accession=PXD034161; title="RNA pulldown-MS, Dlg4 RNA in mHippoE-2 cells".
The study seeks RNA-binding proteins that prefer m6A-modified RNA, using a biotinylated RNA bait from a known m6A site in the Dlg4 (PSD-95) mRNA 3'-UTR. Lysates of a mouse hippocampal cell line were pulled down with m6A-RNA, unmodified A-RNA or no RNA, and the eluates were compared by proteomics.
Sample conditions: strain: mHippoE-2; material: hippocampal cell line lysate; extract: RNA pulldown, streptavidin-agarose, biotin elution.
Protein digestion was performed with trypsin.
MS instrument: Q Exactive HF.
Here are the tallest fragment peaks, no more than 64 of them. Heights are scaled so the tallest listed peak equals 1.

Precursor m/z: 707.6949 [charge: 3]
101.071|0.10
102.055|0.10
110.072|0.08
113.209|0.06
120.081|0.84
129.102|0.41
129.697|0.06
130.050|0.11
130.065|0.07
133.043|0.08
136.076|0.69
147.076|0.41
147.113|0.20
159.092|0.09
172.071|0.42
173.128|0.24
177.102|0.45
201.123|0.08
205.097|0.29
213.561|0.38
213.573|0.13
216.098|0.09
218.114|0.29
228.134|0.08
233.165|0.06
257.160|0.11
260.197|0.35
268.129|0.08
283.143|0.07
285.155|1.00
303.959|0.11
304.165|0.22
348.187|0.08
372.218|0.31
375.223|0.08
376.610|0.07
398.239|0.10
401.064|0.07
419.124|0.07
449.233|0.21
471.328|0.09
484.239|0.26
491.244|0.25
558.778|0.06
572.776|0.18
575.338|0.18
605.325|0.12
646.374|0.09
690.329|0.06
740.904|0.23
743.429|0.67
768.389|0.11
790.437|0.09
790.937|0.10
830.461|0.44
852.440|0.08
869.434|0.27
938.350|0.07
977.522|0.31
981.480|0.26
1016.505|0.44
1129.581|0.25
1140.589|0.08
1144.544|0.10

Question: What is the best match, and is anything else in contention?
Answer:
* KIHALC[Carbamidomethyl]EEYFSPASLDLK: near certain

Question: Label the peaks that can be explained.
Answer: [(147.113, "y1"), (260.197, "y2"), (375.223, "y3"), (575.338, "y5"), (646.374, "y6"), (743.429, "y7"), (372.218, "y7(2+)"), (830.461, "y8"), (977.522, "y9"), (1140.589, "y10"), (852.440, "b7"), (981.480, "b8"), (491.244, "b8(2+)"), (1144.544, "b9"), (572.776, "b9(2+)"), (129.102, "y1-H2O"), (419.124, "int. C[Carbamidomethyl]EE"), (484.239, "int. PASLD"), (102.055, "immonium E"), (110.072, "immonium H"), (120.081, "immonium F"), (133.043, "immonium C(cam)"), (136.076, "immonium Y")]

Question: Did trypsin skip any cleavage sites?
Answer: 1; cleavage was missed after K1.

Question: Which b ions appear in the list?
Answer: b7, b8 and b9.